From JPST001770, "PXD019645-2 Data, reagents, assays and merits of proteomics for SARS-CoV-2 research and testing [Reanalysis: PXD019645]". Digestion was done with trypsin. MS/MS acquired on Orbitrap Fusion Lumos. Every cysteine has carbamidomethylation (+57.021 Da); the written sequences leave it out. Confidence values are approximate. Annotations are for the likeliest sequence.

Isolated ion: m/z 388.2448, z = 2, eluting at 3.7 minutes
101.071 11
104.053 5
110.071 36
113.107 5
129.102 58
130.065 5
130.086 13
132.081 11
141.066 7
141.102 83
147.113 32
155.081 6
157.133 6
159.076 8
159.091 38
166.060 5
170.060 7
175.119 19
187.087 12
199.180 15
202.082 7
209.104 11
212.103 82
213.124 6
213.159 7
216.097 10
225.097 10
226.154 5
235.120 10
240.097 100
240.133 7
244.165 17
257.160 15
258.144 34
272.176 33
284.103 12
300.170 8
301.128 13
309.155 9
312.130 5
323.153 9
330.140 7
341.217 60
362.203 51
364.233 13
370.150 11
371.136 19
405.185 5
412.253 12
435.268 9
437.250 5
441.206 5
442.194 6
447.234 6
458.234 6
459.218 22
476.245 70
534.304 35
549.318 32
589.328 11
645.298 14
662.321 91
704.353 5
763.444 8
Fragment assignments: y3 at 341.217; y1-H2O at 129.102; Imm-H at 110.071; y5 at 549.318; y1 at 147.113; y2 at 244.165; a2 at 199.180; y1-NH3 at 130.086; b3 at 364.233; y4 at 412.253; b4 at 435.268; y2-H2O at 226.154
Call: LLHAPPK (very high)
Modifications: none
Elemental formula: C37H62N10O8
Calculated mass: 774.4752 Da
Precursor error: -0.2 ppm
Intensity explained: 23%
Bonds covered: 5 of 6
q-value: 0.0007
Neutral mass: 774.475 Da